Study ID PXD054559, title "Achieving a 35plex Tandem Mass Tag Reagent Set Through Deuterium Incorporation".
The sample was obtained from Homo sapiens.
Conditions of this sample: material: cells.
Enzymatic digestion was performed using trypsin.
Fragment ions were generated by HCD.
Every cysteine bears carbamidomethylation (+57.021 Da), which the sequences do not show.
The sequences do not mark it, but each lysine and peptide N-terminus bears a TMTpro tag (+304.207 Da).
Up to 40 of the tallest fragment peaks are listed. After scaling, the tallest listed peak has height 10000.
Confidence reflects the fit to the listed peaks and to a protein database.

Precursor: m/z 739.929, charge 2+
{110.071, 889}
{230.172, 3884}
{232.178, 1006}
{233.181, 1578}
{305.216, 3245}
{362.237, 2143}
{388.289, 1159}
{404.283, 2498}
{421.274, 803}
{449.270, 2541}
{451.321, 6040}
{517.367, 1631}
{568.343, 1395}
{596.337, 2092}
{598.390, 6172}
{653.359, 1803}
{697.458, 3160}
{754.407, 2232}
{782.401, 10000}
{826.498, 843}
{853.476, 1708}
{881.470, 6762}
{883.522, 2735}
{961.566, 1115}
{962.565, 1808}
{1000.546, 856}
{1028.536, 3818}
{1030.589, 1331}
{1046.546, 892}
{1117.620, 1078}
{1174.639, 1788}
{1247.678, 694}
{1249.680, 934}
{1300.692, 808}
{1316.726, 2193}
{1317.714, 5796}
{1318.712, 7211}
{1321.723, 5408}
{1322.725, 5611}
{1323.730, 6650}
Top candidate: GSFGEVFK
Conf.: 0.99
Molecular formula: C57[13C]14H109N11[15N]4O18; Matched intensity: 53%; Cleavages seen: 7 of 7; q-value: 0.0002
Peak identities: cleaved tag at 305.216; b1 at 362.237; a2 at 421.274; b2 at 449.270; y1 at 451.321; a3 at 568.343; b3 at 596.337; y2 at 598.390; b4 at 653.359; y3 at 697.458; a5 at 754.407; b5 at 782.401; y4 at 826.498; a6 at 853.476; b6 at 881.470; y5 at 883.522; a7 at 1000.546; b7 at 1028.536; y6 at 1030.589; y7 at 1117.620